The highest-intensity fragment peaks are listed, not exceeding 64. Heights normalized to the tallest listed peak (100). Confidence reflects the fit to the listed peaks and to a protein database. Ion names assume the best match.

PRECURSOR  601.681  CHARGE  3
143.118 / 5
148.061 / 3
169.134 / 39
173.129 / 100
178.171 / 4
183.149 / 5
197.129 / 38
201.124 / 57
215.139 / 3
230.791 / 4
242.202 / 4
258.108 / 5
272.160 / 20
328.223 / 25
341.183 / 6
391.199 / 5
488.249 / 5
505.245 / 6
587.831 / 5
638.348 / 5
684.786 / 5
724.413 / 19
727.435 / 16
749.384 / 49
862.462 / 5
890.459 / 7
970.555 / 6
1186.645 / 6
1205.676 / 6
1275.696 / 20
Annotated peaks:
328.223	y3
201.124	b2
272.160	b3
749.384	b7
587.831	b11(2+)
1275.696	b12
638.348	b12(2+)
341.183	b4-H2O
488.249	b5-H2O
173.129	a2
169.134	internal PV-CO
197.129	internal PV
391.199	internal FKD
Leading candidate: SIASFKDPKISTSLPVL (confidence 0.90)
PTMs: none
Elemental formula: C83H139N19O25
Calculated mass: 1802.0190 Da
Bonds covered: 6 of 16
Organism: Mus musculus

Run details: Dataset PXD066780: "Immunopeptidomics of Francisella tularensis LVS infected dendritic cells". Protease treatment was omitted before the peptides were measured. MS/MS acquired on Q Exactive.